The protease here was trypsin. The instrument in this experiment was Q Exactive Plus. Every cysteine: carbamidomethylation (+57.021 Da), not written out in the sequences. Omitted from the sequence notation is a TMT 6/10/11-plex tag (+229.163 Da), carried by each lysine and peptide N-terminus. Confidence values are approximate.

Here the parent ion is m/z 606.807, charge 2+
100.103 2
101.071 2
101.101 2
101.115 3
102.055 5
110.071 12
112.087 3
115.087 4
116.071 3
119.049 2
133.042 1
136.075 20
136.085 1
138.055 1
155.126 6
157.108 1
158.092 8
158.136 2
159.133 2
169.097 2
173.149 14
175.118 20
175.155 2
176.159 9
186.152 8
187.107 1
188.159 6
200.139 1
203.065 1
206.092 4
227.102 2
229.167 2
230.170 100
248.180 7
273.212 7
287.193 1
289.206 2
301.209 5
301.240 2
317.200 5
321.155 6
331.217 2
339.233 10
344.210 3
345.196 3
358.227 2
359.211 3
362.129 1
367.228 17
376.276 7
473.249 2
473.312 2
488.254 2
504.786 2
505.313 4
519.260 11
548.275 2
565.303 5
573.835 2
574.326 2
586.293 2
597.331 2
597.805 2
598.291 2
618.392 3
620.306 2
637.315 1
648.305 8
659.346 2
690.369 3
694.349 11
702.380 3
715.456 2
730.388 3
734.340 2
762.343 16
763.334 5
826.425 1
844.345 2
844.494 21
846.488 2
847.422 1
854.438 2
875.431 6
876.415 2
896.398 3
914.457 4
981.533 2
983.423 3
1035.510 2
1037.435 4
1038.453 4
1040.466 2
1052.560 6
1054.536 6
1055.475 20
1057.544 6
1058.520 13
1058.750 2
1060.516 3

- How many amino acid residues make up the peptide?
  Its length is 8 residues.

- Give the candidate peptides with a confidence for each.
  SSDENLYR (near certain, 98%)

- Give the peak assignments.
  230.170 intact tag; 175.118 y1; 136.075 imm. Y; 762.343 b5; 694.349 y5; 519.260 b3; 648.305 b4; 158.092 y1-NH3; 321.155 y2-NH3; 875.431 b6; 317.200 b1; 102.055 imm. E; 565.303 y4; 112.087 imm. R-NH3; 896.398 y7; 620.306 a4; 548.275 y4-NH3; 598.291 prec-NH3^2+; 597.805 prec-H2O^2+; 289.206 a1; 157.108 y1-H2O

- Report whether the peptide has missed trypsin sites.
  No missed cleavages.

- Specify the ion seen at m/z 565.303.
  The ion at m/z 565.303 is y4, corresponding to the last 4 residues (NLYR), charge 1+.